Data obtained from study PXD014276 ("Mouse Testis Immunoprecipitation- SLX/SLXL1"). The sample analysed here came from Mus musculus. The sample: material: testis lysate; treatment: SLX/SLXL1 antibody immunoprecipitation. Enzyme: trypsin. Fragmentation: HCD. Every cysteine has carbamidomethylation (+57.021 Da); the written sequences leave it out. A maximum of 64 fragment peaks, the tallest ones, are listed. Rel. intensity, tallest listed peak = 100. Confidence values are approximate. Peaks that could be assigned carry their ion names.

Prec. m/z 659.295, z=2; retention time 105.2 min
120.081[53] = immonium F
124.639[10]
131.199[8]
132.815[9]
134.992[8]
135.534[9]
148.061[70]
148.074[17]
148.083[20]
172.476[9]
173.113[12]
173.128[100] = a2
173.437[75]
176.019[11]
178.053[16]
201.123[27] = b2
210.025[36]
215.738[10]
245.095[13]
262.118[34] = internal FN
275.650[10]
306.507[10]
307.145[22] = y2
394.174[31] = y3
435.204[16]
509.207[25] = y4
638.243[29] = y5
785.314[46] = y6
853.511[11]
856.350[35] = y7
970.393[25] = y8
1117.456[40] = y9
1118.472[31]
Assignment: SIFNAFEN(deam)SCK
Assignment confidence: firm, 99%
Alternatives: nothing close
Mods: deamidation on N8
Chemical formula: C57H84N14O20S
Calculated mass: 1316.5707 Da
Intensity explained: 53%
Bond coverage: 8 of 10
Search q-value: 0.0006
Organism: Mus musculus
Residues whose order the peaks leave open: S1-I2, C10-K11